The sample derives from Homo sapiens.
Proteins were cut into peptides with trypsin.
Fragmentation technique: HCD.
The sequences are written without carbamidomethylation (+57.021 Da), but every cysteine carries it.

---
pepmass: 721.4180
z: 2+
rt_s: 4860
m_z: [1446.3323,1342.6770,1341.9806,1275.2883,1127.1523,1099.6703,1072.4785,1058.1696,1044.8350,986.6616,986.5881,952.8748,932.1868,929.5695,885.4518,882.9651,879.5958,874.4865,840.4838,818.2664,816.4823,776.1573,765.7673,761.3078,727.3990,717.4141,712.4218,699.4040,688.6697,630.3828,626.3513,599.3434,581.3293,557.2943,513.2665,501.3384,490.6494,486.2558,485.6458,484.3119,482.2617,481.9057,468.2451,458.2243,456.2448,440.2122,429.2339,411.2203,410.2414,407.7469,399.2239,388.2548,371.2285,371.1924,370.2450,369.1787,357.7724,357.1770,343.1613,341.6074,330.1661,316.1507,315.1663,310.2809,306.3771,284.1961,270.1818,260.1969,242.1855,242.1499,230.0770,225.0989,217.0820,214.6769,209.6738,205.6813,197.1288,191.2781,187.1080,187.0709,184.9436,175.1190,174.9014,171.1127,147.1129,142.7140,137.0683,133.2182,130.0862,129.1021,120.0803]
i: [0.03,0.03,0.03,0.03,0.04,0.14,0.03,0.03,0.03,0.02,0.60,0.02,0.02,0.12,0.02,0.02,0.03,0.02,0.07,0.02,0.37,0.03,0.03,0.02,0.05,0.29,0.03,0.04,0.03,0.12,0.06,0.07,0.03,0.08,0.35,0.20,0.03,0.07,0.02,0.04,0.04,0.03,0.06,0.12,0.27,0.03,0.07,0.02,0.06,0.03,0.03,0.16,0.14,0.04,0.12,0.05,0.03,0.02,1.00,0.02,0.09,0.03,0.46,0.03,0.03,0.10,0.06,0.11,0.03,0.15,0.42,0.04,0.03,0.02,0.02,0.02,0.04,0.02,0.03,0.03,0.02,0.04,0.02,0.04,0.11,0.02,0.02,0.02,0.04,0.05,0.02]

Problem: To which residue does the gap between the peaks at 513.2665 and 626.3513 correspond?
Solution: The observed gap, 113.0848, agrees with the residue mass of leucine or isoleucine (L/I), 113.0841.

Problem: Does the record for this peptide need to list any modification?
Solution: Yes (carbamylation on the N-terminus).

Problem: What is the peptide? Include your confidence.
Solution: [+43.0058]-ADLLGIVSELQLK
Conf.: firm, 99%

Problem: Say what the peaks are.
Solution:
129.1021	y(1)-H2O
130.0862	y(1)-NH3
147.1129	y(1)
171.1127	LG internal
187.1080	VS internal
217.0820	SE internal
230.0770	b(2)
242.1499	LQ internal
242.1855	y(2)-H2O
260.1969	y(2)
270.1818	GIV internal
284.1961	LLG internal
315.1663	a(3)
316.1507	VSE internal
330.1661	SEL internal
343.1613	b(3)
370.2450	y(3)-H2O
371.1924	ELQ internal
371.2285	y(3)-NH3
388.2548	y(3)
399.2239	DLLG internal
429.2339	IVSE internal
456.2448	b(4)
458.2243	SELQ internal
484.3119	y(4)-NH3
501.3384	y(4)
513.2665	b(5)
626.3513	b(6)
630.3828	y(5)
699.4040	y(6)-H2O
717.4141	y(6)
816.4823	y(7)
929.5695	y(8)
986.5881	y(9)
1099.6703	y(10)

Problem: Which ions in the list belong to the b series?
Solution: b2, b3, b4, b5 and b6.